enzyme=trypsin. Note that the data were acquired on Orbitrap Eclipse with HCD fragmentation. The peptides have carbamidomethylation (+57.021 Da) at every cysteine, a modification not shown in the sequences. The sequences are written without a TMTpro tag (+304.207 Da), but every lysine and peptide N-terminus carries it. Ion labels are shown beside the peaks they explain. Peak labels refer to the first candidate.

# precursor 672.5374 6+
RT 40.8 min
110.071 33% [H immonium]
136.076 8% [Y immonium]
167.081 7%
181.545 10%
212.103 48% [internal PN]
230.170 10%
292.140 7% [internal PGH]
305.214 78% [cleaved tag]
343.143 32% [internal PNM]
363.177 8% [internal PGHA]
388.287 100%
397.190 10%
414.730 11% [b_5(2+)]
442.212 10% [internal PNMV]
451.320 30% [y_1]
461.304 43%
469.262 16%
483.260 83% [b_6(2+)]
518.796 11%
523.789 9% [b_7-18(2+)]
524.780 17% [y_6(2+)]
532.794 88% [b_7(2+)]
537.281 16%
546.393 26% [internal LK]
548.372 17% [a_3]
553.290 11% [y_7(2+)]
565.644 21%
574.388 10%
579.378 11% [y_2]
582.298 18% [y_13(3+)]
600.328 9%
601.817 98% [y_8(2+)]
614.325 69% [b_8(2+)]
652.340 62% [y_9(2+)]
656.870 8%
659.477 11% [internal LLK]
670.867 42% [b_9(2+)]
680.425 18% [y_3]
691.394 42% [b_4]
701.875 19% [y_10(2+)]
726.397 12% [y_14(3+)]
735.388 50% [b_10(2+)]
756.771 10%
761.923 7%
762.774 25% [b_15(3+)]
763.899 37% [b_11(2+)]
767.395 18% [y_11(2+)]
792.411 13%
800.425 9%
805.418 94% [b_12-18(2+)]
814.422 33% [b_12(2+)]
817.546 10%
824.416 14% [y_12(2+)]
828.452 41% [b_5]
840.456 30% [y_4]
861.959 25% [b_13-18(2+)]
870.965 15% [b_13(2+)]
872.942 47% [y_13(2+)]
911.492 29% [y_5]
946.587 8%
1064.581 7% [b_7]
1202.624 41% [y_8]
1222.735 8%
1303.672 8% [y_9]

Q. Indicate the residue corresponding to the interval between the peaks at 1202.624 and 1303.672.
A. For a gap of 101.048, the match is threonine (T), with residue mass 101.048.

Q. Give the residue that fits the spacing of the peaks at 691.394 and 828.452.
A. The spacing comes out at 137.058. That corresponds to histidine (H), residue mass 137.059.

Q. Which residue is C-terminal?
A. Lysine, written K.

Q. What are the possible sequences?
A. ALSDHHVYLEGTLLKPNMVTPGHACTQK
Posterior probability: 99%

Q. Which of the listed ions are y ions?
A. y1, y2, y3, y4, y5, y6, y7, y8, y9, y10, y11, y12, y13 and y14.

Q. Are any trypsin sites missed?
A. No, none.

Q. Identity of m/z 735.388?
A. Peak at m/z 735.388, assigned b_10(2+): the first 10 residues (ALSDHHVYLE), charge 2+.

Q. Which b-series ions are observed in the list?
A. b4, b5, b6, b7, b8, b9, b10, b11, b12, b13 and b15.